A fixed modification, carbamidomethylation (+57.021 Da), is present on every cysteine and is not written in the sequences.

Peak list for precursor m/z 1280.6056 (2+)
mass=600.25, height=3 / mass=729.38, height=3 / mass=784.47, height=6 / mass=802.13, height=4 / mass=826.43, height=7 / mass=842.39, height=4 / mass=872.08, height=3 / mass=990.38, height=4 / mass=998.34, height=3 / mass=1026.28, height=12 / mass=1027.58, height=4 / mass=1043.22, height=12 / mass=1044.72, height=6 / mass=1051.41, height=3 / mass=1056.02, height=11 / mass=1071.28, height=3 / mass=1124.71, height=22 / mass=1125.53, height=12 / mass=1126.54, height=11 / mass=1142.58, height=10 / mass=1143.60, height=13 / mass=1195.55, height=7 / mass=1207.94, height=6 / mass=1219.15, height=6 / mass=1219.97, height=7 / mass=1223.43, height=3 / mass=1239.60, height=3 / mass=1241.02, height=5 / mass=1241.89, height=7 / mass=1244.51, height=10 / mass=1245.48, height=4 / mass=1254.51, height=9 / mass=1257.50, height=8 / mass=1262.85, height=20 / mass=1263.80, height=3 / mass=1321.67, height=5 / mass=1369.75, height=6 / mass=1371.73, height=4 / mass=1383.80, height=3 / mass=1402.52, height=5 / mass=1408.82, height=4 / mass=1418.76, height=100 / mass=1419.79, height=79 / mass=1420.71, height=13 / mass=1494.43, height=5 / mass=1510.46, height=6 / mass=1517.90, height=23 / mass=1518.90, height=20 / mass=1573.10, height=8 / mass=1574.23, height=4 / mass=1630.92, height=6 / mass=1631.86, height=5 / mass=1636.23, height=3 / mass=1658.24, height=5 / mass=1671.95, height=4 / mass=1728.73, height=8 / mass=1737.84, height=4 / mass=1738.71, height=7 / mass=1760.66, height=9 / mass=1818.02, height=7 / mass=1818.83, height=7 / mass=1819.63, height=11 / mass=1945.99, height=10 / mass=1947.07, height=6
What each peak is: 1321.67: y12, 1418.76: y13 +P, 1517.90: y14 +V, 1630.92: y15 +I, 1945.99: y17 +WE, 1142.58: b11, 1239.60: b12 +P, 784.47: b8-NH3, 1124.71: b11-H2O, 1419.79: y13 M+1, 1518.90: y14 M+1, 1631.86: y15 M+1, 1947.07: y17 M+1
Best hit: ANSDGAVWEIVPAGNENIDM(+15.99)TNVK [90%]
PTMs: oxidation on M20 | Chemical formula: C108H170N30O40S | Calculated monoisotopic mass: 2559.1911 Da | Error: +2.2 ppm | Share of listed intensity explained: 46% | Bonds covered: 5 of 23 | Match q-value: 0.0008 | Neutral mass: 2559.197 Da | Residues the ladder does not order: A1-V7, W8-E9, A13-K24

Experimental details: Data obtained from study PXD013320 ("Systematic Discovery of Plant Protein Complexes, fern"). Source species: Ceratopteris richardii. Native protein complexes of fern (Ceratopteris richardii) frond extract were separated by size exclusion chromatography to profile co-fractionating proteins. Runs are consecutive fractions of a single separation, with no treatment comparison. Sample conditions: run type: fraction series; material: frond extract; extract: native extract, size exclusion chromatography. Peptides were produced with trypsin as the protease. The measurements were made on Orbitrap Fusion. Fragment masses are of low resolution, good to about 0.5 m/z.